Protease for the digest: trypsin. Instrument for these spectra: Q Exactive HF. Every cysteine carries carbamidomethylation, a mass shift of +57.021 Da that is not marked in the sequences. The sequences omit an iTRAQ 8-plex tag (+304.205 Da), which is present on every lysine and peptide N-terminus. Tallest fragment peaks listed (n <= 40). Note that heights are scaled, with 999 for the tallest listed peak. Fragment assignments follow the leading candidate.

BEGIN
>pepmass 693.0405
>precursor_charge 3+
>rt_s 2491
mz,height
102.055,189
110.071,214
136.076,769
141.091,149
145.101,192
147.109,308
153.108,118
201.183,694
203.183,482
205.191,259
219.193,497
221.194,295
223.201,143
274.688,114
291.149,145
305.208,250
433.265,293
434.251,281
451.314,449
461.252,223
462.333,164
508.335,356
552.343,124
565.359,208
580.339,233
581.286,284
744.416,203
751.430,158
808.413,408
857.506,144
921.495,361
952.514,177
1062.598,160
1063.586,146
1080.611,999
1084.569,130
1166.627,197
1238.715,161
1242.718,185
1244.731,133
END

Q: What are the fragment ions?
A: 451.314 (y1 +K); 508.335 (y2 +G); 434.251 (b1 +E); 581.286 (b2 +M[Oxidation]); 808.413 (b4 +LN); 921.495 (b5 +L); 744.416 (b4-CH4SO); 102.055 (E immonium); 136.076 (Y immonium); 305.208 (intact tag)

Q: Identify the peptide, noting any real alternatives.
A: EM[Oxidation]LNLYIENEGK
Estimated confidence: 99%